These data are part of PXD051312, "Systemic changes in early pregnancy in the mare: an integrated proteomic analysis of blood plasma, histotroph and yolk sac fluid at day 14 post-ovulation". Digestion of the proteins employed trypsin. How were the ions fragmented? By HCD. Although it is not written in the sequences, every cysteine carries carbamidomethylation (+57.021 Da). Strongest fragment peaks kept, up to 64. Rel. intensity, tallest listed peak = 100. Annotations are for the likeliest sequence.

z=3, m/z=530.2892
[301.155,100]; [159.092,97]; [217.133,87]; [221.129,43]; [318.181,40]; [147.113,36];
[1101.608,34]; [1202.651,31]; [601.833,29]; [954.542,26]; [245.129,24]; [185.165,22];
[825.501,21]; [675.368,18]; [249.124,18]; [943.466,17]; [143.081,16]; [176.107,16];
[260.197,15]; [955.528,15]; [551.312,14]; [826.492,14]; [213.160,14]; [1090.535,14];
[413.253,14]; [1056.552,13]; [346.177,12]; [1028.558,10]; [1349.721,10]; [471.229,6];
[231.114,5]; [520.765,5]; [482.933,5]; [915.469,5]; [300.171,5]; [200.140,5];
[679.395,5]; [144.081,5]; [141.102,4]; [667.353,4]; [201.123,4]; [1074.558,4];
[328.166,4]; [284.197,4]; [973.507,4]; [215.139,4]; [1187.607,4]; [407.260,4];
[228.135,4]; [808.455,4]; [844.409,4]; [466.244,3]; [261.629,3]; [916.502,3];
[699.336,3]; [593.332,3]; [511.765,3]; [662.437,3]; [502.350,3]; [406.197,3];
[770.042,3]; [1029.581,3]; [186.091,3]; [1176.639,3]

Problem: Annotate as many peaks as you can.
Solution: [(147.113, "y1 +K"), (260.197, "y2 +L"), (407.260, "y3 +F"), (662.437, "y5 +RV"), (825.501, "y6 +Y"), (413.253, "y6 2+"), (954.542, "y7 +E"), (1101.608, "y8 +F"), (551.312, "y8 2+"), (1202.651, "y9 +T"), (601.833, "y9 2+"), (1349.721, "y10 +F"), (675.368, "y10 2+"), (482.933, "y11 3+ +P"), (143.081, "b2 +AA"), (328.166, "int PFT-H2O"), (346.177, "int PFT")]

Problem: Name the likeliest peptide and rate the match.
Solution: AAPFTFEYRVFLK (0.99)